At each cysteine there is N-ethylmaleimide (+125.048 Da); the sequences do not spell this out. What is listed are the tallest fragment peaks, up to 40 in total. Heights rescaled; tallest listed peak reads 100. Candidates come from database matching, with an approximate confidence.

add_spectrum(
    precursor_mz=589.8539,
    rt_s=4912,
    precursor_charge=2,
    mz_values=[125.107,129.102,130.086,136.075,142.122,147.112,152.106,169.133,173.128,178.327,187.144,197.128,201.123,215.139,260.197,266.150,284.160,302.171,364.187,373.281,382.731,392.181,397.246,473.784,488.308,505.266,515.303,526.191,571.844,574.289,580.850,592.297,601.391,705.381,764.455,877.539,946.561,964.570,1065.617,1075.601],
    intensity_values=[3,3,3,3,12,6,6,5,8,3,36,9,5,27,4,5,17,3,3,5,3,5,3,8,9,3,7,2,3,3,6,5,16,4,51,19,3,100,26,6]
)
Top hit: LTSLYLDILK (prob. 99%)
Modified residues: none | Calculated monoisotopic mass: 1177.6958 Da | Error: -2.2 ppm | Share of listed intensity explained: 86% | Cleavages seen: 9 of 9 | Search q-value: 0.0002 | Precursor neutral mass: 1177.693 Da | Residues whose order the peaks leave open: none
Identified fragments: y1 147.112 | y2 260.197 | y3 373.281 | y4 488.308 | y5 601.391 | y6 764.455 | y6²⁺ 382.731 | y7 877.539 | y8 964.570 | y9 1065.617 | b2 215.139 | b3 302.171 | y1-H2O 129.102 | y1-NH3 130.086 | y8-H2O 946.561 | y8-H2O²⁺ 473.784 | b2-H2O 197.128 | b3-H2O 284.160 | b4-H2O 397.246 | a2 187.144 | precursor-H2O²⁺ 580.850 | int SL-CO 173.128 | int SL 201.123 | int SLY 364.187 | int YLD 392.181 | int LYLD 505.266 | Y immonium 136.075

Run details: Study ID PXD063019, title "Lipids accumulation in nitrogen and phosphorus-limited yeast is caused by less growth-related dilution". The study covers Yarrowia lipolytica and Rhodotorula toruloides. Sample conditions: strain: IFO0880; material: cells; method: label-free data-dependent acquisition, Orbitrap Fusion Lumos. Peptides were produced with trypsin as the protease. Tandem mass spectra were obtained by HCD.